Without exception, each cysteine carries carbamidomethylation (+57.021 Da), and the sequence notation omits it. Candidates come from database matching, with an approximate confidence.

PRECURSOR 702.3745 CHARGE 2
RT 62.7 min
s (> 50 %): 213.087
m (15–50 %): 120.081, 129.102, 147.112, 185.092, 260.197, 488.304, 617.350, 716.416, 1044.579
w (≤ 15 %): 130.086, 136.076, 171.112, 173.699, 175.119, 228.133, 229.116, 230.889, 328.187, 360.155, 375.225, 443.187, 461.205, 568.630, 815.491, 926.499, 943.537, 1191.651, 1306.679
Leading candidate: (-17.03)-QTLQDSFLLDLK [probable, 90%]
Elemental formula: C64H102N14O21; Mass error: +0.0 ppm; Explained intensity: 62%; Bond coverage: 5 of 11; Protein's organism: Homo sapiens
Peak annotations: b2 213.087 | y2 260.197 | y1 147.112 | y1-H2O 129.102 | y4 488.304 | imm. F 120.081 | a2 185.092 | y3 375.225 | internal-LD 229.116 | y1-NH3 130.086 | y10 1191.651

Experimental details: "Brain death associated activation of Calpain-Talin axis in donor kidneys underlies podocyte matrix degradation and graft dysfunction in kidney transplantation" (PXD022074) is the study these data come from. The analysed material came from Homo sapiens. Peptides were produced with trypsin as the protease. The spectra were recorded on Q Exactive HF.